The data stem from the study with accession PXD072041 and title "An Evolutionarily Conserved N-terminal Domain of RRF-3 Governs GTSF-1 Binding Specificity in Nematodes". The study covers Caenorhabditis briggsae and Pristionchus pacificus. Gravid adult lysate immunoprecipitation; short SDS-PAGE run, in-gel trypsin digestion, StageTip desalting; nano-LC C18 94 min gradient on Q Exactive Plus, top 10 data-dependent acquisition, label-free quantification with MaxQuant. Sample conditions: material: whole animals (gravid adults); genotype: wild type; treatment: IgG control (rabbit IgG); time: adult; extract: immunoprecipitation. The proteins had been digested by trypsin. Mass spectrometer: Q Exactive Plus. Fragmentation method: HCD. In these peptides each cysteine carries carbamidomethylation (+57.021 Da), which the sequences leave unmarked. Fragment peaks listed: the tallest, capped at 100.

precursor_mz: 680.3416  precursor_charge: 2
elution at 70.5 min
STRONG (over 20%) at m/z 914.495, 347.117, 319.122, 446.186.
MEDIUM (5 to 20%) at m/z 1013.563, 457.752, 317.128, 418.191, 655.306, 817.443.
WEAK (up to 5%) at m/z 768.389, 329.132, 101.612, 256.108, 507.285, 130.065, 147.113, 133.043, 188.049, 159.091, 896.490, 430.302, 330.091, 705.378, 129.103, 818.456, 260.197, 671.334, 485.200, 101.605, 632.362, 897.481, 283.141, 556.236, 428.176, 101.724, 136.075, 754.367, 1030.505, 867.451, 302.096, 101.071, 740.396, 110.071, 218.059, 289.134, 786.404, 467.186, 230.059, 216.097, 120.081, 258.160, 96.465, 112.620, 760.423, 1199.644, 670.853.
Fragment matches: 101.071 (imm. Q) | 129.103 (y1-H2O) | 133.043 (a1) | 147.113 (y1) | 159.091 (imm. W) | 216.097 (int QS) | 260.197 (y2) | 283.141 (int PGQ) | 319.122 (a2) | 347.117 (b2) | 418.191 (a3) | 428.176 (b3-H2O) | 430.302 (y4) | 446.186 (b3) | 457.752 (y9^2) | 485.200 (int PGQSD) | 507.285 (y10^2) | 556.236 (int PGQSDA) | 632.362 (y6) | 671.334 (p-H2O^2) | 760.423 (y7) | 817.443 (y8) | 896.490 (y9-H2O) | 914.495 (y9) | 1013.563 (y10) | 1199.644 (y11)
Possible peptides:
  CWVPGQSDAVLK - 99%
Modified residues: only the fixed ones; Matched intensity: 82%; Source protein: Basement membrane-specific heparan sulfate proteoglycan core protein (WBGene00099475, A0A8R1YA67); Location: 2367-2378; Organism: Pristionchus pacificus; Precursor neutral mass: 1358.669 Da